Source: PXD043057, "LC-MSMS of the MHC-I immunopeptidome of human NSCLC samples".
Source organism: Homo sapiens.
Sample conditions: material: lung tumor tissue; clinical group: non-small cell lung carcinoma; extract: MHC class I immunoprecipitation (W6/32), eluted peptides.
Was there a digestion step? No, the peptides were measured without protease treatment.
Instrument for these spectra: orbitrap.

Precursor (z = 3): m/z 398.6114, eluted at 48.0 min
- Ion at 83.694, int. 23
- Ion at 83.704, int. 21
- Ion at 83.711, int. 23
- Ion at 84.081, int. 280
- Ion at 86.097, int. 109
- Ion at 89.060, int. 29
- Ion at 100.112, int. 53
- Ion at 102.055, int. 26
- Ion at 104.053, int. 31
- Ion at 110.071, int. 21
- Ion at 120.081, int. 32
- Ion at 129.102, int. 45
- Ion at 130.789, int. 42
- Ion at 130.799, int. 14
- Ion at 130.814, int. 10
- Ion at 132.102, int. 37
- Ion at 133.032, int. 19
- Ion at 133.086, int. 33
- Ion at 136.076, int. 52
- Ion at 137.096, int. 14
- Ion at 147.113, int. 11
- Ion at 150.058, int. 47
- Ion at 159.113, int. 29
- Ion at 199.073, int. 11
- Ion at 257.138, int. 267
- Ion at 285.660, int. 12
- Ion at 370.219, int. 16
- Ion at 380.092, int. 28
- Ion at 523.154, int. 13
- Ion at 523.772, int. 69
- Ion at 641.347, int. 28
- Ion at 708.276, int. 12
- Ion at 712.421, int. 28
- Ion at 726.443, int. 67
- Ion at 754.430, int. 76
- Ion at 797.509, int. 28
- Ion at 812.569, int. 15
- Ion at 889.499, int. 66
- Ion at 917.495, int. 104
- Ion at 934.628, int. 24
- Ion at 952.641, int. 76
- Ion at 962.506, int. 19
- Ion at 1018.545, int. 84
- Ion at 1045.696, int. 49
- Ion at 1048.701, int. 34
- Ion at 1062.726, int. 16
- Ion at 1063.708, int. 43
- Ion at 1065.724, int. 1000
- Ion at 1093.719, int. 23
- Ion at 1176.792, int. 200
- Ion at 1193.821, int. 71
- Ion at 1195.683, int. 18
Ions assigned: 84.081 is imm K-17, 86.097 is imm L/I, 132.102 is y1, 812.569 is y7, 1045.696 is b9-17, 1048.701 is y9-17, 1062.726 is b9, 1065.724 is y9, 1193.821 is prec
Peptide matches: {"KPRKAVRILL": "probable, 90%"}
Chemical formula: C55H104N18O11; Cleavages seen: 3 of 9; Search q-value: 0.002; Observed mass: 1192.812 Da